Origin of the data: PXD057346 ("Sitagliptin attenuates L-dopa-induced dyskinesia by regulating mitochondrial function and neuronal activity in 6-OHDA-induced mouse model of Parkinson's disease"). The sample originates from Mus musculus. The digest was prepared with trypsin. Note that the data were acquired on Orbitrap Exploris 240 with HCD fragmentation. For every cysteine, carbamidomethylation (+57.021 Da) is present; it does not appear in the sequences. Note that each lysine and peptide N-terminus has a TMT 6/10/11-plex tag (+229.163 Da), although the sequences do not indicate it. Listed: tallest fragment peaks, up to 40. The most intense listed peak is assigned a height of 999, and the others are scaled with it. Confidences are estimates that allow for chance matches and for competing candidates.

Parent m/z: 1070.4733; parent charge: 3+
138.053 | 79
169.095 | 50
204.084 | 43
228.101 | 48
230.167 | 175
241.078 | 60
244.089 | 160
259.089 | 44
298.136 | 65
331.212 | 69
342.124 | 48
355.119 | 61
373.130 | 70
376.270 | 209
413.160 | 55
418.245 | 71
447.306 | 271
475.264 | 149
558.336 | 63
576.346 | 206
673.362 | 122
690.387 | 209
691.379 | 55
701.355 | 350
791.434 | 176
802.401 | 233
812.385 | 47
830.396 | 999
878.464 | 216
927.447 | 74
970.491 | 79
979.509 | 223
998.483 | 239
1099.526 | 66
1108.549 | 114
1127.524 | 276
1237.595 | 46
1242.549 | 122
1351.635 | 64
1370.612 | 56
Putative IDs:
* TSGPEEPAEN[Deamidated]QEETENEETSTNEAK [confident]
Modifications: deamidation on N10; Molecular formula: C124[13C]8H207N31[15N]2O59; Precursor mass error: -13.7 ppm; Protein: Endoplasmic reticulum junction formation protein lunapark (Lnpk, Q7TQ95); Protein positions: 379-403; Species: Mus musculus; Precursor neutral mass: 3208.398 Da; Residues the ladder does not order: P4-E5, E12-E15
Peak labels:
PA internal: 169.10
tag ion: 230.17
EE-H2O internal: 241.08
N[Deamidated]Q internal: 244.09
EE internal: 259.09
EPA internal: 298.14
b1: 331.21
EN[Deamidated]Q-H2O internal: 355.12
EN[Deamidated]Q internal: 373.13
y1: 376.27
GPEE internal: 413.16
b2: 418.25
y2: 447.31
b3: 475.26
y3-H2O: 558.34
y3: 576.35
y4-NH3: 673.36
y4: 690.39
b5: 701.36
y5: 791.43
a6: 802.40
b6-H2O: 812.39
b6: 830.40
y6: 878.46
b7: 927.45
a8: 970.49
y7: 979.51
b8: 998.48
a9: 1099.53
y8: 1108.55
b9: 1127.52
y9: 1237.60
b10: 1242.55
y10: 1351.64
b11: 1370.61